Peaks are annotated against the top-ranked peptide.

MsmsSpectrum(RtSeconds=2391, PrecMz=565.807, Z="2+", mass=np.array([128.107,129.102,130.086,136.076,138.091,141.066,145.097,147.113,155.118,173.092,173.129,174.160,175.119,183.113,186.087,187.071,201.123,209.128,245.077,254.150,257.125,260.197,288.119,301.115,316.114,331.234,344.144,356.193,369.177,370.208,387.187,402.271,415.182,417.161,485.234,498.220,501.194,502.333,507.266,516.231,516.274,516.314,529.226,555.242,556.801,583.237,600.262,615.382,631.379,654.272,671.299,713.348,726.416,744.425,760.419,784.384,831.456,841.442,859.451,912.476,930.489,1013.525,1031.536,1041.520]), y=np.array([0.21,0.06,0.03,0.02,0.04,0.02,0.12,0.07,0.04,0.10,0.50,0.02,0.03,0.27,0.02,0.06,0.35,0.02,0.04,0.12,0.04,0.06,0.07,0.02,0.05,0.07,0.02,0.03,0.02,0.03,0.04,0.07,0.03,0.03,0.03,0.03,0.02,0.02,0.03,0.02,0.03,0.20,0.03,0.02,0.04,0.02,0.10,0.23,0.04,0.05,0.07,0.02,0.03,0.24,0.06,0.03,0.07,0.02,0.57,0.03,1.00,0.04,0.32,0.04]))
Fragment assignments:
ion	m/z
y1-H2O	129.102
y1-NH3	130.086
TA-CO internal	145.097
y1	147.113
TA internal	173.092
a2	173.129
b2-H2O	183.113
NA internal	186.087
AD internal	187.071
b2	201.123
DE internal	245.077
b3-H2O	254.150
NAA internal	257.125
y2	260.197
TAD internal	288.119
ADE internal	316.114
y3	331.234
DEV internal	344.144
VNAA internal	356.193
b4-H2O	369.177
NAAI internal	370.208
b4	387.187
y4	402.271
ADEV internal	415.182
TADE internal	417.161
b5-H2O	498.220
y10-H2O 2+	507.266
b5	516.231
y10 2+	516.274
y5	516.314
precursor-H2O 2+	556.801
y6	615.382
y7-H2O	726.416
y7	744.425
y8-H2O	841.442
y8	859.451
y9-H2O	912.476
y9	930.489
y10-H2O	1013.525
y10	1031.536
First choice: VTADEVNAAIK (99%)
Modifications: none
Molecular formula: C48H83N13O18
Bonds covered: 10 of 10
Observed mass: 1129.599 Da

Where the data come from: The enzyme used for digestion was trypsin. Acquired on Q Exactive HF.